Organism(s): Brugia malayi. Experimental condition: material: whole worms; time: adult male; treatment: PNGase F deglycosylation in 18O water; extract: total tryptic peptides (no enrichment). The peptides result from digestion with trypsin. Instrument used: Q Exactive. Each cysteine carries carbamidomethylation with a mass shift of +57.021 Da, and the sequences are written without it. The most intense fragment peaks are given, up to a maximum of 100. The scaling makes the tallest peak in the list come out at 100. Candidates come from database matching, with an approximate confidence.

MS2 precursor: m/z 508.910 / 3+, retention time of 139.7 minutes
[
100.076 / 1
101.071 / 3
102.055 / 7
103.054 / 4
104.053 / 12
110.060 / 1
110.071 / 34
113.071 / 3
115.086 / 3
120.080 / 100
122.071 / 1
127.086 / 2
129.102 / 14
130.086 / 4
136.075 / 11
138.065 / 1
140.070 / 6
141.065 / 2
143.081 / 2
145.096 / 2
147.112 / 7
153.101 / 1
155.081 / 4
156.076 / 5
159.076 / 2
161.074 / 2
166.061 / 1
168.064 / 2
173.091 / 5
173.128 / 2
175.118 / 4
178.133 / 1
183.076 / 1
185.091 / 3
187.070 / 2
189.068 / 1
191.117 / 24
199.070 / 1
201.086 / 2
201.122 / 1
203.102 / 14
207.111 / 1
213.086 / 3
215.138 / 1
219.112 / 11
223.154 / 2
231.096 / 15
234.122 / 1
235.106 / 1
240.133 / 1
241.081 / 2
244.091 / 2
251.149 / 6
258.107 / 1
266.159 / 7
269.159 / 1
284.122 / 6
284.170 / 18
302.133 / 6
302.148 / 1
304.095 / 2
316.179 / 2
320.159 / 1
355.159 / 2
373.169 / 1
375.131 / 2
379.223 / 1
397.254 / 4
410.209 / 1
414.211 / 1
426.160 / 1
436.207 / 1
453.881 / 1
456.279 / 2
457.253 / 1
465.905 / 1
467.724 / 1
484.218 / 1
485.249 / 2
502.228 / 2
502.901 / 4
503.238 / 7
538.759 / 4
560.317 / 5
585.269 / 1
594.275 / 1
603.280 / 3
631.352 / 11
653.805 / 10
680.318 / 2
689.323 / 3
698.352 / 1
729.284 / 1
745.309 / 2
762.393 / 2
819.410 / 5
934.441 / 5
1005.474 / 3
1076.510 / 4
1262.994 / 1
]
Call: FATEAADGMAYLHK
Confidence: confident, 99%
Calculated monoisotopic mass: 1523.7079 Da | Cleavages seen: 13 of 13 | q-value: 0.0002 | Organism: Brugia malayi | Measured neutral mass: 1523.708 Da | Stretches of unproven order: none
Annotation:
- 147.112: y1
- 284.170: y2
- 397.254: y3
- 560.317: y4
- 631.352: y5
- 316.179: y5²⁺
- 762.393: y6
- 819.410: y7
- 410.209: y7²⁺
- 934.441: y8
- 467.724: y8²⁺
- 1005.474: y9
- 503.238: y9²⁺
- 1076.510: y10
- 538.759: y10²⁺
- 603.280: y11²⁺
- 653.805: y12²⁺
- 436.207: y12³⁺
- 689.323: y13²⁺
- 219.112: b2
- 320.159: b3
- 129.102: y1-H2O
- 130.086: y1-NH3
- 266.159: y2-H2O
- 594.275: y11-H2O²⁺
- 680.318: y13-H2O²⁺
- 302.148: b3-H2O
- 502.228: b5-H2O
- 745.309: b8-H2O
- 191.117: a2
- 502.901: parent-H2O³⁺
- 115.086: internal-AA-CO
- 143.081: internal-AA
- 145.096: internal-AT-CO
- 155.081: internal-AT-H2O
- 159.076: internal-AD-CO
- 161.074: internal-GM-CO
- 173.091: internal-AT
- 183.076: internal-EA-H2O
- 187.070: internal-AD
- 189.068: internal-GM
- 201.086: internal-EA
- 203.102: internal-TE-CO
- 207.111: internal-AY-CO
- 213.086: internal-TE-H2O
- 223.154: internal-LH-CO
- 231.096: internal-TE
- 235.106: internal-AY
- 244.091: internal-ADG
- 251.149: internal-LH
- 258.107: internal-AAD
- 284.122: internal-ATE-H2O
- 302.133: internal-ATE
- 304.095: internal-DGM
- 373.169: internal-ATEA
- 375.131: internal-ADGM
- 414.211: internal-YLH
- 485.249: internal-AYLH
- 102.055: E immonium
- 104.053: M immonium
- 110.071: H immonium
- 120.080: F immonium
- 136.075: Y immonium